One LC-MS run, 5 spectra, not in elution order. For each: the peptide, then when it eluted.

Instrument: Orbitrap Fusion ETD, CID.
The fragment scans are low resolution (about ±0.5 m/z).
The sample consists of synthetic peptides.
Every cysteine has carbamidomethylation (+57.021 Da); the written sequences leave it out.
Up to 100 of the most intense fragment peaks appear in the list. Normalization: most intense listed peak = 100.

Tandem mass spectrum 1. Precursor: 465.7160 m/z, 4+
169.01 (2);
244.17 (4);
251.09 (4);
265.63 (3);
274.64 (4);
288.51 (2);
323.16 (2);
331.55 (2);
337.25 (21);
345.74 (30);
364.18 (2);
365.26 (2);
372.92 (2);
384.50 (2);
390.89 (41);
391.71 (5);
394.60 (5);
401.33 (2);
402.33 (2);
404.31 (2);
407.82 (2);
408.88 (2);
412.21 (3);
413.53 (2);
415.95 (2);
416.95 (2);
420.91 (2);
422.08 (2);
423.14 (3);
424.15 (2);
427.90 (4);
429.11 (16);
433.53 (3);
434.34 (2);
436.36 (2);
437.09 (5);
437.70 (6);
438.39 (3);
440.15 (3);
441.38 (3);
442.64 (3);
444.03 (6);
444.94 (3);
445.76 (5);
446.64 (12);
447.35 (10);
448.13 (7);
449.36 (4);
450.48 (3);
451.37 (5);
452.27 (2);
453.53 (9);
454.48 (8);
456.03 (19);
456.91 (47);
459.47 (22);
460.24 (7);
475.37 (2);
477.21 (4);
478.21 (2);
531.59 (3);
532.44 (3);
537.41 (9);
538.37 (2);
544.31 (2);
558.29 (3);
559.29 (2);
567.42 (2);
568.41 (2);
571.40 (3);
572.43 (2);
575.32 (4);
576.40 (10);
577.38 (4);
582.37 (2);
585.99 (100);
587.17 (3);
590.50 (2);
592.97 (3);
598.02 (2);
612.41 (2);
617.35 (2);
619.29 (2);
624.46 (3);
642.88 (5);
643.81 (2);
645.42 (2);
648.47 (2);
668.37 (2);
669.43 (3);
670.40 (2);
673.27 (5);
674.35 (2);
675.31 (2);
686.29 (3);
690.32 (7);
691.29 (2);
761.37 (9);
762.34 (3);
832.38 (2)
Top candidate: IHPEVNPYKCEECGK
Conf.: secure, 99%
Identified fragments: 251.09 b2; 345.74 b6(2+); 390.89 y9(3+); 429.11 y10(3+); 446.64 y7-18(2+); 456.03 y7(2+) or y11-18(3+); 456.91 b11(3+); 477.21 b4; 478.21 b4 13C; 537.41 y8(2+) or y13(3+); 576.40 b5; 577.38 b5 13C; 585.99 y9(2+); 690.32 b6; 691.29 b6 13C
Recorded at 18.8 min

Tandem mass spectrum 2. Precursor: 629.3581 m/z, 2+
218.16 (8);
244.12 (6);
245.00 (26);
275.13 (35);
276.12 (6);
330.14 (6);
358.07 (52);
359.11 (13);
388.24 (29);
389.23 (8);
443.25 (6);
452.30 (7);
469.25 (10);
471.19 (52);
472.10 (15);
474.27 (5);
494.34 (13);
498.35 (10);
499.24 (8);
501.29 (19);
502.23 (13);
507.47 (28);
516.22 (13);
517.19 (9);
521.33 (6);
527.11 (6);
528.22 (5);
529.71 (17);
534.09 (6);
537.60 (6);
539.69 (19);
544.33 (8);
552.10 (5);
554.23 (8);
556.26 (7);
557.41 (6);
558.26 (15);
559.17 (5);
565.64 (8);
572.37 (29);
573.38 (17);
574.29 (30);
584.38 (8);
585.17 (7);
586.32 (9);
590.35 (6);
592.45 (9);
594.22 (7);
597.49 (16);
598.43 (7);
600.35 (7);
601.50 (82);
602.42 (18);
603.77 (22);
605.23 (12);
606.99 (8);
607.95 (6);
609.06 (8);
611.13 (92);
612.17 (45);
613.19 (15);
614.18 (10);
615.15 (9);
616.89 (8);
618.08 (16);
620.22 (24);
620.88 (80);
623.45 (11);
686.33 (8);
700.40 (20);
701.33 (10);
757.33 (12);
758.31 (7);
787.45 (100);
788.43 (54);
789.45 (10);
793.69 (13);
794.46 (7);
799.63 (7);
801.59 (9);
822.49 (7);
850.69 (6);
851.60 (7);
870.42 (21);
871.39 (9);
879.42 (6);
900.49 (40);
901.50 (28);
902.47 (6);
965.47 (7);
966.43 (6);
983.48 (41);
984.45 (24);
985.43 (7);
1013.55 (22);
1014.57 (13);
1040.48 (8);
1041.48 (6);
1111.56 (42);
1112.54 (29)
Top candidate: DELLSQALLGAK
Conf.: secure, 99%
Identified fragments: 218.16 y2; 245.00 b2; 275.13 y3; 330.14 a3; 358.07 b3; 359.11 b3 13C; 388.24 y4; 389.23 y4 13C; 443.25 a4; 471.19 b4; 472.10 b4 13C; 501.29 y5; 507.47 y10(2+); 558.26 b5; 559.17 b5 13C; 572.37 y6; 620.22 prec-18(2+); 686.33 b6; 700.40 y7; 701.33 y7 13C; 757.33 b7; 758.31 b7 13C; 787.45 y8; 788.43 y8 13C; 870.42 b8; 871.39 b8 13C; 900.49 y9; 901.50 y9 13C; 965.47 b9-18; 983.48 b9; 984.45 b9 13C; 1013.55 y10; 1014.57 y10 13C; 1040.48 b10; 1041.48 b10 13C; 1111.56 b11; 1112.54 b11 13C
Recorded at 44.5 min

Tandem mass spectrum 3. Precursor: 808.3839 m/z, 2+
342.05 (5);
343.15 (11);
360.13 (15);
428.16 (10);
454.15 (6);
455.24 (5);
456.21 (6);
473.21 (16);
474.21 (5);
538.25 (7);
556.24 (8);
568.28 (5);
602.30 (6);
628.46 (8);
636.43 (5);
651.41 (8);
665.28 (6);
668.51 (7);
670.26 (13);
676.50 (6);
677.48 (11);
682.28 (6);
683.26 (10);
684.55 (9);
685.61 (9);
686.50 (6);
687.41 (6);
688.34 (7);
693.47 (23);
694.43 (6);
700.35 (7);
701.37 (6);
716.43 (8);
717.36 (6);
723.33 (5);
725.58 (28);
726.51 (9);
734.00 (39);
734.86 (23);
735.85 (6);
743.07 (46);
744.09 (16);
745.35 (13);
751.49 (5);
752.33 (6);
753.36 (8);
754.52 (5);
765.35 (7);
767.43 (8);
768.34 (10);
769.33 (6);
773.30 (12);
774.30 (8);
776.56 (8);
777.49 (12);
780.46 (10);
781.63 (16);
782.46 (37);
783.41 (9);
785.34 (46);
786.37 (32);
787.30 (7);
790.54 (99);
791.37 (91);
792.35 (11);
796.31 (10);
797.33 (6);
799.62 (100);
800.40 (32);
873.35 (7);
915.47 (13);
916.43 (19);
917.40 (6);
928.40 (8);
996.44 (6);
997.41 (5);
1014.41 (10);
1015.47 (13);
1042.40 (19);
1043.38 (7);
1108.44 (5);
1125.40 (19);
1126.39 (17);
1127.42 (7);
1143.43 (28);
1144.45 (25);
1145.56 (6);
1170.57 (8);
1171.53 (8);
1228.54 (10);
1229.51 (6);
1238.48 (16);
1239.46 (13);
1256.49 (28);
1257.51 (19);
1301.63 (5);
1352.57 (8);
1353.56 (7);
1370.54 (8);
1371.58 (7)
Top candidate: ETNTKNDPNELNNL
Conf.: secure, 99%
Identified fragments: 342.05 y3-18; 343.15 y3-17; 360.13 y3; 428.16 b4-18; 456.21 y4-17; 473.21 y4; 474.21 y4 13C; 556.24 b5-18; 602.30 y5; 670.26 b6-18; 688.34 b6; 693.47 y12(2+); 716.43 y6; 743.07 b13(2+); 785.34 b7-18; 796.31 y7-17; 797.33 y7-17 13C; 799.62 prec-18(2+); 928.40 y8; 996.44 b9-18; 1014.41 b9; 1042.40 y9; 1043.38 y9 13C; 1125.40 b10-18; 1143.43 b10; 1144.45 b10 13C; 1170.57 y10; 1228.54 a11; 1238.48 b11-18; 1256.49 b11; 1257.51 b11 13C; 1352.57 b12-18; 1370.54 b12; 1371.58 b12 13C
Recorded at 27.5 min

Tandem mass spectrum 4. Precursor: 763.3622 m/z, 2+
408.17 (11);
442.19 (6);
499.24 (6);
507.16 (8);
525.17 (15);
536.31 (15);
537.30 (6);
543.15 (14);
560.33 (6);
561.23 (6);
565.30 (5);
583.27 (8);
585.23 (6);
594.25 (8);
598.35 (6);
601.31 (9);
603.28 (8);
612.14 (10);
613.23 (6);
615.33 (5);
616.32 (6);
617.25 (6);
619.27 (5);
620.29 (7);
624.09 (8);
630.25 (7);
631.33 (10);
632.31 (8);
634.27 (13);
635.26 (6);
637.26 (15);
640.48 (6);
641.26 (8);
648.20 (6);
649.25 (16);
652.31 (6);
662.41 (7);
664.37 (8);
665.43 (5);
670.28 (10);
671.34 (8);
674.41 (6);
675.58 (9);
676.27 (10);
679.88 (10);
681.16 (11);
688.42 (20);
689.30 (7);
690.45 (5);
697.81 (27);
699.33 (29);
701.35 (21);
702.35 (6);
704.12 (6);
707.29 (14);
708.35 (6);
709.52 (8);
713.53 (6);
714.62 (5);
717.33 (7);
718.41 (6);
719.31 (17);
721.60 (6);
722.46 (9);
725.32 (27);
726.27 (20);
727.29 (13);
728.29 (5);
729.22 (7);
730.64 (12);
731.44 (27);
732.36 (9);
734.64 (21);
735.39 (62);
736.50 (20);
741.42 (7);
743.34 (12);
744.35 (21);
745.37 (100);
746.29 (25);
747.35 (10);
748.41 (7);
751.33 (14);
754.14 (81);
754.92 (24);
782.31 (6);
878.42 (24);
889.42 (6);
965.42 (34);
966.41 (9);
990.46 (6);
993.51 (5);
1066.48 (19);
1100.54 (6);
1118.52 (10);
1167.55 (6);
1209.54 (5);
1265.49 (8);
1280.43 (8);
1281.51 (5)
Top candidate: EDNTTSIKTQM[Oxidation]EL
Conf.: probable, 90%
Identified fragments: 408.17 y3; 442.19 b4-18; 536.31 y4; 537.30 y4 13C; 543.15 b5-18; 561.23 b5; 619.27 y5-18; 630.25 b6-18; 637.26 y5; 648.20 b6; 697.81 b12(2+); 743.34 b7-18; 744.35 b7-17; 754.14 prec-18(2+); 878.42 y7; 889.42 b8; 965.42 y8; 966.41 y8 13C; 990.46 b9; 1066.48 y9; 1100.54 b10-18; 1118.52 b10; 1167.55 y10; 1265.49 b11
Recorded at 24.9 min

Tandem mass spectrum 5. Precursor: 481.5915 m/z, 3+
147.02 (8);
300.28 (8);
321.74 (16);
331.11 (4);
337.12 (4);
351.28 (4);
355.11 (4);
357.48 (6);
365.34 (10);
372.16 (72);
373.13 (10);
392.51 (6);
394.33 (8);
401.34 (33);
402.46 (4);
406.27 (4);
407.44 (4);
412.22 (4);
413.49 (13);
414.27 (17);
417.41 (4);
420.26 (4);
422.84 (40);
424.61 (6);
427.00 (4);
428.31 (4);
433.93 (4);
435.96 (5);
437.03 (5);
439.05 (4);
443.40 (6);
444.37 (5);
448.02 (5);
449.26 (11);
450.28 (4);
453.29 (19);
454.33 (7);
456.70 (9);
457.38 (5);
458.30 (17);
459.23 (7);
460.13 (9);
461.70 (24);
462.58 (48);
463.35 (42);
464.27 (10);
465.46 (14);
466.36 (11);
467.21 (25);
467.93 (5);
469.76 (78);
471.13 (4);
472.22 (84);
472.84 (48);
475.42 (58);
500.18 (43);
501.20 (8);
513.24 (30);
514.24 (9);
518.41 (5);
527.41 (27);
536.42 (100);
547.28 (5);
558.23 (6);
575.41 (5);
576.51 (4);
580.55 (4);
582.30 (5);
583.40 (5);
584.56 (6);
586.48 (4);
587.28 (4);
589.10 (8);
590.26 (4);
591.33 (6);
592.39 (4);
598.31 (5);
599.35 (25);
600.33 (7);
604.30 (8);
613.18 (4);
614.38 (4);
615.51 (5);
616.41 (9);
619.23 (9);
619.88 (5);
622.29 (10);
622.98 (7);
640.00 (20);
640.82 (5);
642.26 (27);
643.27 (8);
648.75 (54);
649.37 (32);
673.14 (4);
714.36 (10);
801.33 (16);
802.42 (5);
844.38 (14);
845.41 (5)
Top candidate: RSLGVESDVQPQK
Conf.: secure, 99%
Identified fragments: 147.02 y1; 321.74 b6(2+); 365.34 b7(2+); 372.16 y3; 373.13 y3 13C; 401.34 y7(2+); 422.84 b8(2+); 456.70 y8-18(2+); 472.22 b9(2+); 500.18 y4; 501.20 y4 13C; 513.24 b5; 514.24 b5 13C; 527.41 b10-18(2+); 536.42 b10(2+); 582.30 y5-17; 599.35 y5; 640.00 b12-18(2+); 642.26 b6; 643.27 b6 13C; 648.75 b12(2+); 714.36 y6; 801.33 y7; 802.42 y7 13C; 844.38 b8; 845.41 b8 13C
Recorded at 19.1 min